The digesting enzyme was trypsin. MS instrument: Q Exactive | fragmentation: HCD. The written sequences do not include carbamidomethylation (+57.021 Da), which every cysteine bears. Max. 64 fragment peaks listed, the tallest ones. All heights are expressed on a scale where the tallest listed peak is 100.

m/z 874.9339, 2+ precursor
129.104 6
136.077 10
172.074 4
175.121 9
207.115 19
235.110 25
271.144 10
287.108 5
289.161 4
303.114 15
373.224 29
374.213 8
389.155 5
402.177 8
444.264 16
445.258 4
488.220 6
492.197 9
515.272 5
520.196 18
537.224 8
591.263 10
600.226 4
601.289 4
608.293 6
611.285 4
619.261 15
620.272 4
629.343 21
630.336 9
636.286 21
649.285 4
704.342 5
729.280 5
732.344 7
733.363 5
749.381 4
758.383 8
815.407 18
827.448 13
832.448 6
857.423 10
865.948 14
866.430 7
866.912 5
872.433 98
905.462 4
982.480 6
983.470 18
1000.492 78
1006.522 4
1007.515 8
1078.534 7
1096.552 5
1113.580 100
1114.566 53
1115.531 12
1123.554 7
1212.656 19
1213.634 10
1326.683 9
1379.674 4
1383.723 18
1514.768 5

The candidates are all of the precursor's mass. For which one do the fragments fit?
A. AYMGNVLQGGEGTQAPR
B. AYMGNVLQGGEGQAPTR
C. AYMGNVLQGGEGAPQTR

The answer is AYMGNVLQGGEGQAPTR, option B.

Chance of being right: 0.99
Peak identities: immonium Y (136.08), int(GN) (172.07), y1 (175.12), a2 (207.12), b2 (235.11), int(GNV) (271.14), int(MGN) (303.11), y3 (373.22), y4 (444.26), b5-NH3 (520.20), b5 (537.22), a6 (608.29), b6-NH3 (619.26), y6 (629.34), b6 (636.29), b7-NH3 (732.34), b7 (749.38), y7 (758.38), y8 (815.41), parent-NH3(2+) (866.43), y9 (872.43), y10-H2O (982.48), y10-NH3 (983.47), y10 (1000.49), y11-NH3 (1096.55), y11 (1113.58), y12 (1212.66), y13 (1326.68), y14 (1383.72), y15 (1514.77)